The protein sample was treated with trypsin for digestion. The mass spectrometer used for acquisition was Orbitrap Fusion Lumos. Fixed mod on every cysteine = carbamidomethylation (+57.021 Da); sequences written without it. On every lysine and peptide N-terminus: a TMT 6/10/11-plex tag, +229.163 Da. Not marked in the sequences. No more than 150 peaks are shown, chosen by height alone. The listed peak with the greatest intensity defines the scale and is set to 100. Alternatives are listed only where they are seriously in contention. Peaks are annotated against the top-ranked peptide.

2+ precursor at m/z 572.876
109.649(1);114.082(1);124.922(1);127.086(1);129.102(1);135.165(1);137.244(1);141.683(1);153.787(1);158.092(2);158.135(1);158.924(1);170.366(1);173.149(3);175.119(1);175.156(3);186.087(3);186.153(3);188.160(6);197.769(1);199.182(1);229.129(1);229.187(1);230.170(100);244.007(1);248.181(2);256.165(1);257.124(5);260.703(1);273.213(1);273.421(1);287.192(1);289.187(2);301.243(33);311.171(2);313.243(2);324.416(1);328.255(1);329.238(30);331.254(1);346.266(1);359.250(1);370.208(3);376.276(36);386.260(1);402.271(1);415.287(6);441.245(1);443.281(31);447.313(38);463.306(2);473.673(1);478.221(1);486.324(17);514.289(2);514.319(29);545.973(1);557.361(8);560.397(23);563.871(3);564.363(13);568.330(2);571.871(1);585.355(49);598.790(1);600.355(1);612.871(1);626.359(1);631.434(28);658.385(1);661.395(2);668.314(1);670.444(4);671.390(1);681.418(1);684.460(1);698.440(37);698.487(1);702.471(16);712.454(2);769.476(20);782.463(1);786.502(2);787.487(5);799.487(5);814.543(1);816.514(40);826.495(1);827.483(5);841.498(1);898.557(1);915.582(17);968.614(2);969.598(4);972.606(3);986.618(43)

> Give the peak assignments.
230.170 tag ion, 585.355 b4, 816.514 y6, 447.313 y2, 698.440 b5, 376.276 y1, 301.243 a1, 443.281 b2, 329.238 b1, 514.319 b3, 631.434 y4, 560.397 y3, 769.476 b6, 486.324 a3, 702.471 y5, 564.363 precursor-NH3 2+, 557.361 a4, 415.287 a2, 799.487 y6-NH3, 257.124 internal-NAA, 670.444 a5, 186.087 internal-NA, 370.208 internal-NAAL, 563.871 precursor-H2O 2+, 568.330 b4-NH3, 158.092 internal-NA-CO, 359.250 y1-NH3, 256.165 internal-AAL, 681.418 b5-NH3

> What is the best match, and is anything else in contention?
VNAALAK, 99%

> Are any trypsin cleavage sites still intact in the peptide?
None.

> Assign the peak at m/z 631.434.
Ion: y4. m/z: 631.434. Corresponds to the last 4 residues (ALAK), charge 1+.

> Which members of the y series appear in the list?
y1, y2, y3, y4, y5 and y6.